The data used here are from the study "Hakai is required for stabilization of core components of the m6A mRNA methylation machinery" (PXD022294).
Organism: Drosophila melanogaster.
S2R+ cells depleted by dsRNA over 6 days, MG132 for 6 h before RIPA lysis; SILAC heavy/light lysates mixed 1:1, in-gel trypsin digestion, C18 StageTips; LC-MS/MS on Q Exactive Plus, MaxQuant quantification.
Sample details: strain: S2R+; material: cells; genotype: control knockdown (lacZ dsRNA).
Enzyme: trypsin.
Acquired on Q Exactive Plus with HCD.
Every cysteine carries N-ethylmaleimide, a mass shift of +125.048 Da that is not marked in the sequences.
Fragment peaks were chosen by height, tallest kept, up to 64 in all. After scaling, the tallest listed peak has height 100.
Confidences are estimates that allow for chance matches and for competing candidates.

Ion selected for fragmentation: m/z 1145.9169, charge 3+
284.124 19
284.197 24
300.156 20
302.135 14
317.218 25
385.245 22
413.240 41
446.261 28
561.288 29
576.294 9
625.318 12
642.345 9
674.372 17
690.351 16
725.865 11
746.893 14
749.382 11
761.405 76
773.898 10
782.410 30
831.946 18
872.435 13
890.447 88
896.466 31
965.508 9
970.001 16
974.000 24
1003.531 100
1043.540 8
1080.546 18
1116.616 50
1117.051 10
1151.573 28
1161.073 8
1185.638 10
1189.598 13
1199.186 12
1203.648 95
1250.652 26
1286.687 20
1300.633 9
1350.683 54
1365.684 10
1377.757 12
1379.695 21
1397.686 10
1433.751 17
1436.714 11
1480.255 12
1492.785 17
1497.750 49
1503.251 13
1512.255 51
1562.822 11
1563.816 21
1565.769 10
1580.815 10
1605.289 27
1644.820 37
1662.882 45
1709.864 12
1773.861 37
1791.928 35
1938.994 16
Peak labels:
y9	1003.531
y11	1203.648
y8	890.447
y7	761.405
y12	1350.683
y26++	1512.255
y10	1116.616
y13	1497.750
b15	1662.882
b4	413.240
y14	1644.820
y15	1773.861
b16	1791.928
b16++	896.466
b14++	782.410
y5	561.288
y4	446.261
b20-H2O++	1151.573
y28++	1605.289
y3	317.218
b3	284.197
a4	385.245
b14	1563.816
y12-CH4SO	1286.687
int(LGE)	300.156
int(GEP)	284.124
b15++	831.946
y6	674.372
y13-CH4SO	1433.751
b13	1492.785
b17	1938.994
b17++	970.001
b13++	746.893
y26-H2O++	1503.251
y8-H2O	872.435
y26-CH4SO++	1480.255
y15-CH4SO	1709.864
b12	1377.757
y13++	749.382
y14-CH4SO	1580.815
y11-H2O	1185.638
b14-NH3++	773.898
b19++	1117.051
y22++	1300.633
b18++	1043.540
Candidate sequences: {"LLGEPVNLREQQDAVEFFM[+15.9949]SLLESLDEGLK": "99%"}
Modifications: oxidation on M19
Formula: C152H243N37O51S
Monoisotopic mass: 3434.7279 Da
Precursor mass error: +0.3 ppm
From protein: Probable ubiquitin carboxyl-terminal hydrolase FAF (faf, P55824)
Precursor neutral mass: 3434.729 Da